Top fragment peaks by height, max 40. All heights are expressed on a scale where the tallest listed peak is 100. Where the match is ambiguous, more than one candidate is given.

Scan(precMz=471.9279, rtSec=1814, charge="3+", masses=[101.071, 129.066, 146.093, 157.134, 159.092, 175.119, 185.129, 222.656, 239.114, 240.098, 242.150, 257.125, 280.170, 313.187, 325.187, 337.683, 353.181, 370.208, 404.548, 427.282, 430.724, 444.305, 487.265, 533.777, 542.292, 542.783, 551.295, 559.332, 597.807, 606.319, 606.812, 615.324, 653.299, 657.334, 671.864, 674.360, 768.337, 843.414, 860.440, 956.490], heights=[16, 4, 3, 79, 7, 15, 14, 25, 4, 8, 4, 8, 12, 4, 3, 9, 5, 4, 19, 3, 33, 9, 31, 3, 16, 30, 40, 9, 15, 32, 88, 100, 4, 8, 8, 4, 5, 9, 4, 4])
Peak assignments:
y1	175.12
y3	444.31
y3 2+	222.66
y4	559.33
y4 2+	280.17
y5	674.36
y5 2+	337.68
y6	860.44
y6 2+	430.72
y7 2+	487.27
y8 2+	551.30
y9 2+	615.32
y10 2+	671.86
b2	185.13
b3	313.19
y3-NH3	427.28
y5-NH3	657.33
y6-NH3	843.41
y7-NH3	956.49
y8-H2O 2+	542.29
y8-NH3 2+	542.78
y9-H2O 2+	606.32
y9-NH3 2+	606.81
a2	157.13
IQ internal	242.15
QQ internal	257.13
IQQ internal	370.21
immonium Q	101.07
immonium W	159.09
Top hit: AIQQLWDDIRR - confident
Mods: none
Matched intensity: 89%
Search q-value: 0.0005
Protein: Methyl-coenzyme M reductase subunit alpha (mcrA, Q6LWZ5)
Residues: 97-107
Taxon: Methanococcus maripaludis
Neutral mass: 1412.762 Da
Peptide ends: one end was not made by the enzyme
Order not fixed by the main ion series: I9-R10

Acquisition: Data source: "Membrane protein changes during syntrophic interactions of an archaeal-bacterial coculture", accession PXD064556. Species in the dataset: Nitratidesulfovibrio vulgaris str. Hildenborough and Methanococcus maripaludis S2. Conditions of this sample: treatment: monoculture; material: whole cells; medium: CCMA medium, anaerobic, 37 °C; time: stationary phase. Peptides were produced with trypsin as the protease. Instrument used: Orbitrap Exploris 480. Fragmentation used: HCD.